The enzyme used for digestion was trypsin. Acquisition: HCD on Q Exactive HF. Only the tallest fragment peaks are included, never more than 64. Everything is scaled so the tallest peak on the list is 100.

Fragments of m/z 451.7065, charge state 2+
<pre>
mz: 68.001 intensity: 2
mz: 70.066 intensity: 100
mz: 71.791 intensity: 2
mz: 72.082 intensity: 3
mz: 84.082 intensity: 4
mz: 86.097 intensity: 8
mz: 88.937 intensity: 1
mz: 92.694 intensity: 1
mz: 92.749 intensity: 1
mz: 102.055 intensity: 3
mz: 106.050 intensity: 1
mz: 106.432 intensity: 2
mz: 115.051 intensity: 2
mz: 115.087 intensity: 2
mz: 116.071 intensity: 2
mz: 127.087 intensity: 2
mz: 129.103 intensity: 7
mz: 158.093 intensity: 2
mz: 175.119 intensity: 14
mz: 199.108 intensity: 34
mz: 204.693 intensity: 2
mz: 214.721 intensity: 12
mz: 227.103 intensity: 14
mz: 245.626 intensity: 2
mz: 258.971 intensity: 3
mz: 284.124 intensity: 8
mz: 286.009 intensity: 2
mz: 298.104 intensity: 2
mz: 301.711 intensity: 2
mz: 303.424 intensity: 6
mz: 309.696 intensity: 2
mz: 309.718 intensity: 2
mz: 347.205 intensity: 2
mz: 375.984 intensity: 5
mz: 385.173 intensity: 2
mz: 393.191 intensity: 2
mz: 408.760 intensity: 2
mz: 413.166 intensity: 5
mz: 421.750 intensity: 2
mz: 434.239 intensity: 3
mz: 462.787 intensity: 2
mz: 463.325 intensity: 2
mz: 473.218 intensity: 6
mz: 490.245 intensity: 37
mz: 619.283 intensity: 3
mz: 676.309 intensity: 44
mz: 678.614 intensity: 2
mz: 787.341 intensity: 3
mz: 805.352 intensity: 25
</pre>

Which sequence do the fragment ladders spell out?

Precursor (2+) at m/z 451.7065: neutral mass 901.398 Da.

Stepping through the y ions from the C-terminus, beginning from water plus a proton (19.018):
y1 175.119: +156.101 = R
y3 393.191: +218.072 = possibly A + M(+15.99), or M + S (order not shown)
y4 490.245: +97.054 = P
y5 619.283: +129.038 = E
y6 676.309: +57.026 = G
y7 805.352: +129.043 = E
MH+ - last y ion: 97.05 = P

b series | from N-terminus | start H+ (1.007):
b2 227.103: +226.096 = possibly E + P (order not shown)
b3 284.124: +57.021 = G
b4 413.166: +129.042 = E

These steps get as far as PEGEP[218.072]R, leaving the gaps open.

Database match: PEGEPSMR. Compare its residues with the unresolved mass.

218.072 Da is SM, whose residues add up to 218.073.
Whole peptide: calculated 901.396 Da, measured 901.398.

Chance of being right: 99%
Peak identities:
70.066: imm(P)
102.055: imm(E)
158.093: y1-NH3
175.119: y1
199.108: a2
227.103: b2
245.626: y4²⁺
284.124: b3
385.173: a4
393.191: y3
413.166: b4
473.218: y4-NH3
490.245: y4
619.283: y5
676.309: y6
787.341: y7-H2O
805.352: y7